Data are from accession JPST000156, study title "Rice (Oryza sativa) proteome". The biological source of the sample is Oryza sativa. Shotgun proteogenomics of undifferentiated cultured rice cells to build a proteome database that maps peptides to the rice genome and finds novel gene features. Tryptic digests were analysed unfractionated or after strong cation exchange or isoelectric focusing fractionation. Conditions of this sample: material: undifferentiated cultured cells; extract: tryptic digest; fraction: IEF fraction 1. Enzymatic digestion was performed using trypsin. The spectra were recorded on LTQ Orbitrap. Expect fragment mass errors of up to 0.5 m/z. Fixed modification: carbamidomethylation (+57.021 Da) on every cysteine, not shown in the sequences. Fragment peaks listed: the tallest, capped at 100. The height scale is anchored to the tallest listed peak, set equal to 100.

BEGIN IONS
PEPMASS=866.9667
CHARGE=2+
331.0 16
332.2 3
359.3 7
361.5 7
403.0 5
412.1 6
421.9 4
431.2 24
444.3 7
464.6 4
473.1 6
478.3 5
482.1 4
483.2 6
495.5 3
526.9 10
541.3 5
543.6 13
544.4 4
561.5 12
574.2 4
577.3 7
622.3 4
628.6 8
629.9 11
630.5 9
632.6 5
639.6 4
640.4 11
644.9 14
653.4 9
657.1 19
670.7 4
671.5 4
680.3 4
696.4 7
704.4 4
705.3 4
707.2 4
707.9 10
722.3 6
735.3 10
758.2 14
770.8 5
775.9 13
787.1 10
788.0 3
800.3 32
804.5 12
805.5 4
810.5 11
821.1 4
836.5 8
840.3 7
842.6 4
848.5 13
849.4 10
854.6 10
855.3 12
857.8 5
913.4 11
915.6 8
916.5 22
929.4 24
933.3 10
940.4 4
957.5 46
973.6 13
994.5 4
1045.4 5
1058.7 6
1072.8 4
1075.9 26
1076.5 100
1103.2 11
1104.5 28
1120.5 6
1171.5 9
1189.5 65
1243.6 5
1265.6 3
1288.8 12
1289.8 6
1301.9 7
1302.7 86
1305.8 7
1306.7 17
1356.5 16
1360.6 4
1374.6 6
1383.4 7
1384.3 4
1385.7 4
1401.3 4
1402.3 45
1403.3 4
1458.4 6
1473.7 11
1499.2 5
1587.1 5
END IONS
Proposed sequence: NCGVIIFEGLDALALK, 0.99
Mods: only the fixed ones | Chemical formula: C78H129N19O23S | Precursor mass error: -2.4 ppm | Matched intensity: 43% | Bonds covered: 9 of 15 | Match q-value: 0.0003 | Measured neutral mass: 1731.919 Da
Interpreted peaks:
331.0 → y3
403.0 → a4
431.2 → b4
444.3 → y4
526.9 → b5-NH3
657.1 → b6
787.1 → b7-NH3
788.0 → b7-NH3 13C
800.3 → y8
929.4 → y9
933.3 → b8
1076.5 → y10
1103.2 → b10
1171.5 → y11-H2O
1189.5 → y11
1302.7 → y12
1374.6 → a13
1385.7 → b13-NH3
1402.3 → b13
1403.3 → b13 13C
1473.7 → b14